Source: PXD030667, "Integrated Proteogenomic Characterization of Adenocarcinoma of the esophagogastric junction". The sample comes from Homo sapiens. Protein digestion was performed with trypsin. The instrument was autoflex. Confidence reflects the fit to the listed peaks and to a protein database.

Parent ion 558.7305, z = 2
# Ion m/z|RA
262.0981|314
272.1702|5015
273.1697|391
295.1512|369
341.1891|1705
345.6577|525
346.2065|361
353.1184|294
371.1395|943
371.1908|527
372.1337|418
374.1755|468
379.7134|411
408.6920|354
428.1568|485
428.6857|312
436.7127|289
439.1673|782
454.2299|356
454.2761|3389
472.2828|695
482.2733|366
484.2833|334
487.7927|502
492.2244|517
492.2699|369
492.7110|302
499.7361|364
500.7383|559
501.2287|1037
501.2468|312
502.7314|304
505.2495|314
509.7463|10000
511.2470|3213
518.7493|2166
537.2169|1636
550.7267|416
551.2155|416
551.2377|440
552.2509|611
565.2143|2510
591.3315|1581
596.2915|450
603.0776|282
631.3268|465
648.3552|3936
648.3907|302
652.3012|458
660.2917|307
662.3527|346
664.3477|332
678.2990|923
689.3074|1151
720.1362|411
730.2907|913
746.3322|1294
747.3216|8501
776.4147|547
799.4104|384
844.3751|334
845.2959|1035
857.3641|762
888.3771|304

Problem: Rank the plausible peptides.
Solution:
  [Gln->pyro-Glu]-QMQGHLS[Phospho]PR: 99%

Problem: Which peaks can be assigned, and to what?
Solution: 272.17 = y2+ +PR; 439.17 = y3+ +S[Phospho]; 552.25 = y4+ +L; 689.31 = y5+ +H; 746.33 = y6+ +G; 371.14 = b3+ +[Gln->pyro-Glu]-QMQ; 428.16 = b4+ +G; 565.21 = b5+ +H; 678.30 = b6+ +L; 845.30 = b7+ +S[Phospho]; 341.19 = y3-H3PO4+; 454.28 = y4-H3PO4+; 591.33 = y5-H3PO4+; 648.36 = y6-H3PO4+; 776.41 = y7-H3PO4+; 857.36 = y7-NH3+; 454.23 = y8-H3PO4++; 660.29 = b6-H2O+; 747.32 = b7-H3PO4+; 844.38 = b8-H3PO4+; 537.22 = a5+; 509.75 = parent-H3PO4++